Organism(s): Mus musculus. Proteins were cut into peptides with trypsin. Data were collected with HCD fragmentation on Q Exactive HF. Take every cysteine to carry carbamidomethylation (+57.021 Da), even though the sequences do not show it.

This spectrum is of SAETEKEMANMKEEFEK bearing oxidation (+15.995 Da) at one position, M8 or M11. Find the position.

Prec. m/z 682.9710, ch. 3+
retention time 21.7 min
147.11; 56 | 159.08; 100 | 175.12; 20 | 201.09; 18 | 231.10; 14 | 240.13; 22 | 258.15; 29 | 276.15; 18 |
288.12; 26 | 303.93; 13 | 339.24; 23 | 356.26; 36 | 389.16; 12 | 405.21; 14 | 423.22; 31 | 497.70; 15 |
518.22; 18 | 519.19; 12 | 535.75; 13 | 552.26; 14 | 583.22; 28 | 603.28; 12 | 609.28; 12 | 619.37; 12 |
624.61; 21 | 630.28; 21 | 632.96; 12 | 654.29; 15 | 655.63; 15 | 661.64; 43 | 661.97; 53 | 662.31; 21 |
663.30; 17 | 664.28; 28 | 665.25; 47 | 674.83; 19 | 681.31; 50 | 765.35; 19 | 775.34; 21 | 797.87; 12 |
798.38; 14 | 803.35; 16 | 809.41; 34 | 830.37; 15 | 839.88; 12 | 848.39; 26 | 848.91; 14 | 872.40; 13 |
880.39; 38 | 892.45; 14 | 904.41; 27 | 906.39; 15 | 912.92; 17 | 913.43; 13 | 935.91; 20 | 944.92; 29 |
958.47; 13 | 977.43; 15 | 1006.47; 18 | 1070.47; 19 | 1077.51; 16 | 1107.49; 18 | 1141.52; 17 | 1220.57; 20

SAETEKEMANM[Oxidation]KEEFEK, with M11 as the site. The ions b8 at 906.39, y8 at 1070.47 and y9 at 1141.52 fit M11 and not M8.

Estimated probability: 0.99
Ions assigned:
y1	147.11
y2	276.15
y3	423.22
y4	552.26
y5	681.31
y6	809.41
y6^2+	405.21
y8	1070.47
y8^2+	535.75
y9	1141.52
y12^2+	765.35
y14^2+	880.39
y15^2+	944.92
y15^3+	630.28
b2	159.08
b3	288.12
b4	389.16
b5	518.22
b7	775.34
b8	906.39
b9	977.43
y2-H2O	258.15
y5-H2O	663.30
y5-NH3	664.28
y9-CH4SO	1077.51
y14-CH4SO^2+	848.39
y15-CH4SO^2+	912.92
y15-H2O^2+	935.91
p-CH4SO^3+	661.64
internal-AE	201.09
internal-ET	231.10